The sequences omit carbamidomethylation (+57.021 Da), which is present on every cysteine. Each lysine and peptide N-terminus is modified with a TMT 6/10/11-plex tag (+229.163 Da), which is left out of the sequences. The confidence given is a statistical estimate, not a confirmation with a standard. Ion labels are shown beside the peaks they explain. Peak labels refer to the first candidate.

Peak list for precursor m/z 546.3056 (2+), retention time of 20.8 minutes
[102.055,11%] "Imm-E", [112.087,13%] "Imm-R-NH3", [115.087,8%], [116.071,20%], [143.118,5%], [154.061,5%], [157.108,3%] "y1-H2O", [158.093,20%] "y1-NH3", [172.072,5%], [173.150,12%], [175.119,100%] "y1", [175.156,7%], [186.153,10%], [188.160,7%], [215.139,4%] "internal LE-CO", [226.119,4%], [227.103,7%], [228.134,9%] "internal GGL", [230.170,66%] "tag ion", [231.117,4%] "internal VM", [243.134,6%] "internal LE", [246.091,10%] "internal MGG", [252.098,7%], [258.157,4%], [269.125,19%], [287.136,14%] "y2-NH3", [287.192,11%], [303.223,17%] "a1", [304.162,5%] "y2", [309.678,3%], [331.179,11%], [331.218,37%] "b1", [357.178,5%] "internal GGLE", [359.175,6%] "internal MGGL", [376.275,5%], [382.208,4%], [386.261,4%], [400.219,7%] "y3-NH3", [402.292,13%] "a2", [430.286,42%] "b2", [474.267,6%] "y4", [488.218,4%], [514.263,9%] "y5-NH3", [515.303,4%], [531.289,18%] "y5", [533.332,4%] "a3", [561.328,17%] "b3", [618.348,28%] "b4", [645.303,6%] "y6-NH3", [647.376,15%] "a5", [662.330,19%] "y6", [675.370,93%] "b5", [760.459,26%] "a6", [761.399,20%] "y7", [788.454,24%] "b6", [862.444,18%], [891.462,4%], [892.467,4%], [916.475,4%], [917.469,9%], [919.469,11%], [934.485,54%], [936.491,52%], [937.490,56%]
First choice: TVMGGLER
Est. probability: 99%
Runners-up: none in contention
Elemental formula: C43[13C]4H83N12[15N]O14S | Explained intensity: 64% | Bonds covered: 7 of 7 | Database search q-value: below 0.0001 | Stretches of unproven order: none

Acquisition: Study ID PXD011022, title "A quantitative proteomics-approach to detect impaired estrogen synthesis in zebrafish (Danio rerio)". Species: Danio rerio. Zebrafish were exposed for 21 days to the aromatase inhibitor fadrozole at 0, 0.1, 1 and 10 µg/L in a fish short-term reproduction assay to link aromatase inhibition with reproductive effects. Liver and gonad proteomes of each sex were quantified by TMT-6plex, with the dose groups and replicates pooled into one multiplexed run per tissue. Tissue homogenized in urea/thiourea/CHAPS/TEAB; TCEP reduction, iodoacetamide alkylation, overnight trypsin digestion; TMT-6plex labelling and pooling; nanoLC gradient 5–95% acetonitrile, data-dependent acquisition on Q Exactive. Experimental condition: material: testis; time: 21 days exposure. The peptides come from proteins digested with trypsin. These spectra were measured on Q Exactive.